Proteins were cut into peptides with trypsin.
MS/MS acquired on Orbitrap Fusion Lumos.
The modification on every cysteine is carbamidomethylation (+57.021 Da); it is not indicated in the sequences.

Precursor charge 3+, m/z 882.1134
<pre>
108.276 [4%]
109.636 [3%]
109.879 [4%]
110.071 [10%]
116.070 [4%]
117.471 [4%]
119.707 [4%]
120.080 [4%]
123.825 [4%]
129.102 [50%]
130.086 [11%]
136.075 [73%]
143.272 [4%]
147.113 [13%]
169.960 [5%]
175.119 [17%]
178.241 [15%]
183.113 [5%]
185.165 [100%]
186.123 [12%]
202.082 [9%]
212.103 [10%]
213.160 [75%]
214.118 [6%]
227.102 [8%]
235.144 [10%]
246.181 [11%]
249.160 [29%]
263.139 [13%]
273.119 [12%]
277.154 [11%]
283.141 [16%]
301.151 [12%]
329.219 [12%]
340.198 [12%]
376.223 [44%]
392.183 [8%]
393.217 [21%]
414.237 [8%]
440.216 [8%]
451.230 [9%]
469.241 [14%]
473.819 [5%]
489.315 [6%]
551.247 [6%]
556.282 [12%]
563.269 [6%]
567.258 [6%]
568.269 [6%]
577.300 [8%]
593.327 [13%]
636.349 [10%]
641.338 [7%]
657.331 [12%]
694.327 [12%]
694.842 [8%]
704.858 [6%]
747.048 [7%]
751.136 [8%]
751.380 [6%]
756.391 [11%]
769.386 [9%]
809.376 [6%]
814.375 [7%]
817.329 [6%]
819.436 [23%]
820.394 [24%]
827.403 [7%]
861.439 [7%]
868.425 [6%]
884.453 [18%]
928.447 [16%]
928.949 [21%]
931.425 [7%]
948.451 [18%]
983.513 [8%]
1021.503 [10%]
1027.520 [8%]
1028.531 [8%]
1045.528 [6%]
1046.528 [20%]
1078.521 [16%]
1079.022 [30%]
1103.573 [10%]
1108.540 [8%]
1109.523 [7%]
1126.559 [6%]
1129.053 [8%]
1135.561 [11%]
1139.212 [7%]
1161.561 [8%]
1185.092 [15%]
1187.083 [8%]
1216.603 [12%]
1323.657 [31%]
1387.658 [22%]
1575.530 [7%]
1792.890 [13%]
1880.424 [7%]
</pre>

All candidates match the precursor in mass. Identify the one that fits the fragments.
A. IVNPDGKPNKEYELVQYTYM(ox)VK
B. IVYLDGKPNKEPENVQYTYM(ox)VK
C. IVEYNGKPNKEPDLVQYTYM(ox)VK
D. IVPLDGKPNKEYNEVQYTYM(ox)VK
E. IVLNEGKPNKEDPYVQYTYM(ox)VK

B: IVYLDGKPNKEPENVQYTYM(ox)VK.

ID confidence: very high, 99%
Assigned peaks: 147.113 y_1, 246.181 y_2, 393.217 y_3, 556.282 y_4, 657.331 y_5, 820.394 y_6, 948.451 y_7, 1161.561 y_9, 1387.658 y_11, 694.327 y_11 2+, 928.447 y_15 2+, 1078.521 y_18 2+, 1216.603 y_20 2+, 213.160 b_2, 376.223 b_3, 1126.559 b_19 2+, 129.102 y_1-H2O, 130.086 y_1-NH3, 329.219 y_3-CH4SO, 593.327 y_5-CH4SO, 756.391 y_6-CH4SO, 884.453 y_7-CH4SO, 931.425 y_7-NH3, 1323.657 y_11-CH4SO, 1046.528 y_18-CH4SO 2+, 983.513 b_9-NH3, 185.165 a_2, 186.123 int GK, 212.103 int PN, 214.118 int NV, 227.102 int EP, 235.144 int VY-CO, 249.160 int YL-CO, 263.139 int VY, 277.154 int YL, 301.151 int DGK, 340.198 int KPN, 392.183 int YLD, 414.237 int LDGK, 440.216 int PENV, 469.241 int PNKE, 568.269 int PENVQ, 136.075 immonium Y, 928.949 y_15 2+ M+1, 1079.022 y_18 2+ M+1